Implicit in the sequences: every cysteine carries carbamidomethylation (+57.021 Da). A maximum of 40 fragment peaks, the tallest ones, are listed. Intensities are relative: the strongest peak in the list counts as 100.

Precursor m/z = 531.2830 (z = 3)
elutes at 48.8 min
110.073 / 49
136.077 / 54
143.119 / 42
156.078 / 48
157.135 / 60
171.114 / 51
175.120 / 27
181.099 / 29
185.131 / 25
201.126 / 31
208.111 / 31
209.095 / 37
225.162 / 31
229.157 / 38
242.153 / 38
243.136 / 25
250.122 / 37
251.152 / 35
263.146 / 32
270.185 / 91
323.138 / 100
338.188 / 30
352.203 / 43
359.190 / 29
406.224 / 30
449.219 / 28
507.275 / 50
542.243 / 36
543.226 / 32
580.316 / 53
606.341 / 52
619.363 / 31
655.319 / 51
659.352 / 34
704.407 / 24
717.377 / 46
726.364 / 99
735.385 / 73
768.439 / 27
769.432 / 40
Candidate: QPNYGLAIEVTHLH [0.90]
Calculated monoisotopic mass: 1590.8154 Da | Precursor error: +7.4 ppm | Cleavages seen: 5 of 13 | Taxon: Homo sapiens | Precursor neutral mass: 1590.827 Da | Order not shown by the fragments: Q1-I8, H12-L13
Fragment matches: 156.08 = y1+; 406.22 = y3+; 507.28 = y4+; 606.34 = y5+; 735.39 = y6+; 251.15 = y2-H2O+; 717.38 = y6-H2O+; 359.19 = y6-H2O++; 208.11 = b2-H2O+; 209.10 = b2-NH3+; 323.14 = b3-NH3+; 542.24 = b5-H2O+; 543.23 = b5-NH3+; 726.36 = b7-H2O+; 143.12 = internal GL-CO; 157.14 = internal LA-CO; 171.11 = internal GL; 185.13 = internal LA; 201.13 = internal VT; 242.15 = internal GLA; 243.14 = internal IE; 338.19 = internal VTH; 352.20 = internal THL; 110.07 = immonium H; 136.08 = immonium Y

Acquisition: Sample origin: Homo sapiens. The experiment used HCD for fragmentation.